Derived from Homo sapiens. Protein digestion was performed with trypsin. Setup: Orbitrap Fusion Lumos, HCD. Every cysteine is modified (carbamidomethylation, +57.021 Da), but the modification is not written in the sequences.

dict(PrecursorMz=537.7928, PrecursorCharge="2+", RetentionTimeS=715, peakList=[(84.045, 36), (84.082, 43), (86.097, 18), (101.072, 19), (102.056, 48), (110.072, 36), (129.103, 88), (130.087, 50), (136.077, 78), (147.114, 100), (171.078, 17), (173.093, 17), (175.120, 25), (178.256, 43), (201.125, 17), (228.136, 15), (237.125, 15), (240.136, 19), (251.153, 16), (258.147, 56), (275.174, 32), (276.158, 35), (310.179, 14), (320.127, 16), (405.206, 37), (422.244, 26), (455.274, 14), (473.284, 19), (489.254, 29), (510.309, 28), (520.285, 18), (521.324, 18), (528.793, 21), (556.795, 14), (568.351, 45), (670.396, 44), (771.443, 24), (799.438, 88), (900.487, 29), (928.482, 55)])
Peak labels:
147.114 → y1
129.103 → y1-18
799.438 → b7
258.147 → y2-18
928.482 → b8
130.087 → y1-17
102.056 → imm(E)
670.396 → b6
84.082 → imm(K-17)
84.045 → imm(E-18)
276.158 → y2
900.487 → a8
771.443 → a7
528.793 → precursor-18^2+
86.097 → imm(L/I)
Rank 1: ARVITEEEK, 0.90
Molecular formula: C45H79N13O17
Theoretical neutral mass: 1073.5717 Da
Cleavages seen: 3 of 8
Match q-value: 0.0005
From protein: Large ribosomal subunit protein eL13 (RPL13, P26373)
Observed mass: 1073.571 Da
Order taken from the database: A1-E6